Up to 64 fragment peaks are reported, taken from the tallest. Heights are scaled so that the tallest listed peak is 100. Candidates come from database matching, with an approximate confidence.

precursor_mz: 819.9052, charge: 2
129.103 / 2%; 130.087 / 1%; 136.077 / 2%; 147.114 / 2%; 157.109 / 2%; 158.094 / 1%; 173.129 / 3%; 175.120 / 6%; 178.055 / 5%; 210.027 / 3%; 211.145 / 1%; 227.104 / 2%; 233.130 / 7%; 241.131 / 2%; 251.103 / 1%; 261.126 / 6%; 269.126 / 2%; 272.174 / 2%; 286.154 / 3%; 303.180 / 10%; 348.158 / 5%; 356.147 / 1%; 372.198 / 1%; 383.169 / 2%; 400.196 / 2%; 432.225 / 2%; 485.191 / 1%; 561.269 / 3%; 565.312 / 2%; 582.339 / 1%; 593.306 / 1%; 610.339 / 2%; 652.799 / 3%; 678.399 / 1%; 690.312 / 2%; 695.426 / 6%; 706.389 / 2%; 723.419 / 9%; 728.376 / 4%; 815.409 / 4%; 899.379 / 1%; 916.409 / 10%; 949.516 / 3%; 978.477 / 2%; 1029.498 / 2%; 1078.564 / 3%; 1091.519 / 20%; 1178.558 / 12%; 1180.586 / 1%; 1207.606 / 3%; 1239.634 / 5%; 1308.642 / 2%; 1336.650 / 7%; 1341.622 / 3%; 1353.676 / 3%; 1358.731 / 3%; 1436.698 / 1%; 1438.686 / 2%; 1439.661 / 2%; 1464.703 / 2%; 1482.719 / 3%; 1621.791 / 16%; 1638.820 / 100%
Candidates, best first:
1. RENPLLPEEEEQR: 99%
PTMs: none | Elemental formula: C68H111N21O26 | Calculated monoisotopic mass: 1637.8009 Da | Precursor mass error: -3.1 ppm | Taxon: Homo sapiens
Ion assignments: 157.109 y1-H2O, 158.094 y1-NH3, 175.120 y1, 269.126 b2-NH3, 286.154 b2, 303.180 y2, 356.147 PEE internal, 372.198 a3, 383.169 b3-NH3, 400.196 b3, 432.225 y3, 485.191 PEEE internal, 561.269 y4, 582.339 a5, 593.306 b5-NH3, 610.339 b5, 690.312 y5, 695.426 a6, 706.389 b6-NH3, 723.419 b6, 899.379 y7-NH3, 916.409 y7, 949.516 b8, 1029.498 y8, 1078.564 b9, 1207.606 b10, 1239.634 y10, 1336.650 b11, 1353.676 y11, 1464.703 b12, 1482.719 y12, 1638.820 precursor

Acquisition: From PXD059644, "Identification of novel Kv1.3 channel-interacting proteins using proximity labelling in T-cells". The biological source of the sample is Homo sapiens. Proximity-labelling proteomics to find proteins interacting with the Kv1.3 potassium channel in Jurkat T cells. TurboID was fused to the N or C terminus of Kv1.3, or to a C-terminal fusion lacking the PDZ-binding motif, and stably expressed. Biotinylated proteins (streptavidin pull-down) and whole-cell proteomes were compared with untransduced control cells (n=3 per group). Sample conditions: strain: Jurkat clone E6-1; material: cells; medium: RPMI-1640 with 10% FBS. The proteins had been digested by trypsin. Tandem mass spectra were obtained on Q Exactive. Note that fragments of known charge are reported as if singly charged.